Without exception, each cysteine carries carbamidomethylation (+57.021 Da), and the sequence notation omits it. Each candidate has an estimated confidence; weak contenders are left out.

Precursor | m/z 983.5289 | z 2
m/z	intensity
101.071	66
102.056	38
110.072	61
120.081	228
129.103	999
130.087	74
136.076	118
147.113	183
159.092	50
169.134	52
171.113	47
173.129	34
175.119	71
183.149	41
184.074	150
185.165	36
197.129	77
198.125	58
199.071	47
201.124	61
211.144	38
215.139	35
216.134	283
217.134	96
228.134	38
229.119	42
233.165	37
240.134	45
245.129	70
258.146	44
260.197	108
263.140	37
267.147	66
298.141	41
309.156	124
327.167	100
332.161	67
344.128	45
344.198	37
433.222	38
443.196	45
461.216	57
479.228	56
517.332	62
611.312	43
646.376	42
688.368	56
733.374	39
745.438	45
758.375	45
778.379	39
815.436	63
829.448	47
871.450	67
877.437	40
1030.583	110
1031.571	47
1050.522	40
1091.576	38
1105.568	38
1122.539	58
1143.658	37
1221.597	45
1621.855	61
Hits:
1. (+42.01)-SSKPFSFIGEVVESAVIK, high, 98%
Modified residues: acetylation on the N-terminus
Molecular formula: C91H144N20O28
Theoretical neutral mass: 1965.0459 Da
Share of listed intensity explained: 49%
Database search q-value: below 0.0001
Protein: Bet v1-like protein (NCU07273, Q7S943)
Residues: 2-19
Species: Neurospora crassa
Order not fixed by the main ion series: S1-K3, P4-F7, G9-E10, S14-V16
Peak identities: 147.11 = y1, 260.20 = y2, 517.33 = y5, 646.38 = y6, 745.44 = y7, 1030.58 = y10, 1143.66 = y11, 1621.86 = y15, 1122.54 = b10, 1221.60 = b11, 611.31 = b11²⁺, 129.10 = y1-H2O, 130.09 = y1-NH3, 199.07 = b2-H2O, 327.17 = b3-H2O, 102.06 = a1, 240.13 = internal SAV-H2O, 258.15 = internal SAV, 332.16 = internal PFS, 479.23 = internal PFSF, 120.08 = imm. F

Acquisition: Sample organism: Neurospora crassa. Sample conditions: strain: FGSC 2489; genotype: wild type; medium: Vogel's salts, pre-grown on 2% sucrose; treatment: D-galacturonic acid + L-rhamnose; dose: 1 mM each; time: 2 minute. Digest: trypsin. Data were collected on Q Exactive.